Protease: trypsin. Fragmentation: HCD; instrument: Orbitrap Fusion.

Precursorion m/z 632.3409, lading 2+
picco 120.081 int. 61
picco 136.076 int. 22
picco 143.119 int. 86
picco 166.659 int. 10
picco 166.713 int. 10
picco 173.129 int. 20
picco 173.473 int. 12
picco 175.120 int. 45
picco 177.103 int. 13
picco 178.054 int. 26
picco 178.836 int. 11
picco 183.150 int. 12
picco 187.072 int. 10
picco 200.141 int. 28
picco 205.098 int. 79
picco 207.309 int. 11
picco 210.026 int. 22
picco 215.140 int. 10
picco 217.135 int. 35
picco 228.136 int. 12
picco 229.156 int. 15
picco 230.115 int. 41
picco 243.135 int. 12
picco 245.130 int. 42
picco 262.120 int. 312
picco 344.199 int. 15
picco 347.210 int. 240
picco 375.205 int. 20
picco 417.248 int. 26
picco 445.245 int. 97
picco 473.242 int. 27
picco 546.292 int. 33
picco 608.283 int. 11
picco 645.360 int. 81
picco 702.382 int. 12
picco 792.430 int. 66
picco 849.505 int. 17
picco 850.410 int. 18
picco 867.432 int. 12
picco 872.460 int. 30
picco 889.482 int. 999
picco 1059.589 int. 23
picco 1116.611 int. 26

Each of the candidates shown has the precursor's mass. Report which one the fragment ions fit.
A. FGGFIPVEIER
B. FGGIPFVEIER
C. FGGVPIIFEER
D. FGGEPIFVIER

FGGIPFVEIER, listed as B. Totals of matched b and y ions: 8 for A, 12 for B, 5 for C and 6 for D.

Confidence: 99%
Fragment ions: imm(F) = 120.08 | y1 = 175.12 | a2 = 177.10 | b2 = 205.10 | EI-CO internal = 215.14 | PF-CO internal = 217.14 | GGI internal = 228.14 | EI internal = 243.14 | PF internal = 245.13 | b3 = 262.12 | PFV internal = 344.20 | a4 = 347.21 | b4 = 375.21 | y3 = 417.25 | y7++ = 445.25 | PFVE internal = 473.24 | y4 = 546.29 | y5 = 645.36 | y6 = 792.43 | y7-NH3 = 872.46 | y7 = 889.48 | y9 = 1059.59 | y10 = 1116.61